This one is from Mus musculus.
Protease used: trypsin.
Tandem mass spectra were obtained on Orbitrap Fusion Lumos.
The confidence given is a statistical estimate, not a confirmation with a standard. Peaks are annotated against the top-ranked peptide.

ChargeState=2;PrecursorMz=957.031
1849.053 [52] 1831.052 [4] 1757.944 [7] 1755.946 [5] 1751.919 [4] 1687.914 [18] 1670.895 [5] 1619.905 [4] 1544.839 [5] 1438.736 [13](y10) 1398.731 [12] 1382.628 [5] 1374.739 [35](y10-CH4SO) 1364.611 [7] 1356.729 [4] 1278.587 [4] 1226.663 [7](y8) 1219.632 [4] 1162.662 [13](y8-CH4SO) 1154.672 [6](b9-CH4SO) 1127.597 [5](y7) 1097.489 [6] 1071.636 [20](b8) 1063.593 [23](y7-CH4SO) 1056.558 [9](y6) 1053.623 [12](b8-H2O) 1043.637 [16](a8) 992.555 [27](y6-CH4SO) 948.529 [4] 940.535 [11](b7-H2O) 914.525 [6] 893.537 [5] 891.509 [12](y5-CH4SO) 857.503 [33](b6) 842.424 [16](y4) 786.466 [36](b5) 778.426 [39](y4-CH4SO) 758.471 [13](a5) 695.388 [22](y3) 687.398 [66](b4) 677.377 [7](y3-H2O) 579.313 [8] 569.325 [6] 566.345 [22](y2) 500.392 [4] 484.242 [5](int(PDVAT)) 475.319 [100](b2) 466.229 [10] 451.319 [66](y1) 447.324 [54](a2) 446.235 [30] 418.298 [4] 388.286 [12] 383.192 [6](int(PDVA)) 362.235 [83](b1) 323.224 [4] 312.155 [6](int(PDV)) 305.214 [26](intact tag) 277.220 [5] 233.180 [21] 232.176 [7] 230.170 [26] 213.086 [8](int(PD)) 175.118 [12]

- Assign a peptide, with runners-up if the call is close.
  {"(+304.21)-GLPDVATIM(+15.99)EDK(+304.21)": "99%"}

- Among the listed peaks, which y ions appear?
  y1, y2, y3, y4, y6, y7, y8 and y10.

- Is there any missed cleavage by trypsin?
  It has none.

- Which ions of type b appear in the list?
  b1, b2, b4, b5, b6 and b8.